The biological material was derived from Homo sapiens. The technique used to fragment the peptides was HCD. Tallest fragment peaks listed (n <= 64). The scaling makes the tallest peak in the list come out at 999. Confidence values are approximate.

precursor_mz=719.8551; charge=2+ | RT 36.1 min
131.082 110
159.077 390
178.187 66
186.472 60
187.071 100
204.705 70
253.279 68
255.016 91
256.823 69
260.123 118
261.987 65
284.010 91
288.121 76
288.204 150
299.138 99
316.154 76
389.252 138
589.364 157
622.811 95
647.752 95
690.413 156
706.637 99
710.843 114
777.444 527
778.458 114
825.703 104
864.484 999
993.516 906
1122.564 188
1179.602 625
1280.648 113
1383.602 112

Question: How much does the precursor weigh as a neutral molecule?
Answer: The calculation (m/z − 1.00728) × 2 returns 1437.696 Da.

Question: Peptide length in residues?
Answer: The peptide has 14 residues.

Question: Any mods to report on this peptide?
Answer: No reportable modification.

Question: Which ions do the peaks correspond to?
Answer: a2 (131.082) | b2 (159.077) | internal GE (187.071) | b3 (260.123) | internal TGE (288.121) | y2 (288.204) | b4-H2O (299.138) | y3 (389.252) | y5 (589.364) | y6 (690.413) | parent-H2O^2 (710.843) | y7 (777.444) | y8 (864.484) | y9 (993.516) | y10 (1122.564) | y11 (1179.602) | y12 (1280.648)

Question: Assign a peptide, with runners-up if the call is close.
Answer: SATGEESSTSLTIR
P(correct): 0.99
Next best: -

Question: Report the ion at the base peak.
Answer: The ion y8 gives the peak at m/z 864.484; it corresponds to the last 8 residues (SSTSLTIR), charge 1+.

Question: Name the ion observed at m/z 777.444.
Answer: m/z 777.444 is due to y7, that is, the last 7 residues (STSLTIR), charge 1+.